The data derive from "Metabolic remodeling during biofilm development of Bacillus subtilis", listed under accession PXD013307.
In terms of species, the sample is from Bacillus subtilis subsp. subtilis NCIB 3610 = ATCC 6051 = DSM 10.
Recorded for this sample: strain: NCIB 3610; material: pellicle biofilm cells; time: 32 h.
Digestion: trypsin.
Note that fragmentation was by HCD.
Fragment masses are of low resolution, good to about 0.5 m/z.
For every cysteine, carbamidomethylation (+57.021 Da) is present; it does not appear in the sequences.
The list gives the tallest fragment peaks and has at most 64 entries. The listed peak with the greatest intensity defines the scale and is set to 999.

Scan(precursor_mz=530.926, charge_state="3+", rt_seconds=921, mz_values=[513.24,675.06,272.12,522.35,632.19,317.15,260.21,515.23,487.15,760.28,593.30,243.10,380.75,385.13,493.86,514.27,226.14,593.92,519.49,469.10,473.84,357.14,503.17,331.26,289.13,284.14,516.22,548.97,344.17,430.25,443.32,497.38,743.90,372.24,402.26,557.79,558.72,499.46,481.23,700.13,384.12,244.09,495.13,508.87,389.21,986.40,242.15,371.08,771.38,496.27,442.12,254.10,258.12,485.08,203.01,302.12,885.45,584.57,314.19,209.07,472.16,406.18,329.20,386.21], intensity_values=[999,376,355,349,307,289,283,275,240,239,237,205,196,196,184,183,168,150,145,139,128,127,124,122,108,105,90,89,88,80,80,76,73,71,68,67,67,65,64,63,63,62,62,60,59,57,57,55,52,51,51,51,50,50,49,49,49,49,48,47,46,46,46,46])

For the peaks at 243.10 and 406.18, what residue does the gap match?
With a residue mass of 163.06, tyrosine (Y) matches the gap of 163.08.

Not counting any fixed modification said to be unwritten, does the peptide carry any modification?
Negative.

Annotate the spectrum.
- y4, 515.23
- y7 +AGK, 771.38
- y8 +N, 885.45
- y8++, 443.32
- y9 +T, 986.40
- y9++, 493.86
- y10++ +Q, 557.79
- y11++ +A, 593.30
- y12++ +Y, 675.06
- b2 +NQ, 243.10
- b3 +Y, 406.18
- y2-H2O, 272.12
- y10-H2O++, 548.97
- b2-NH3, 226.14
- b3-NH3, 389.21
- y4 iso1, 516.22

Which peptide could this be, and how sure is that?
- NQYAQTNAGKPQDR	high

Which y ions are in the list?
y4, y7, y8, y9, y10, y11 and y12.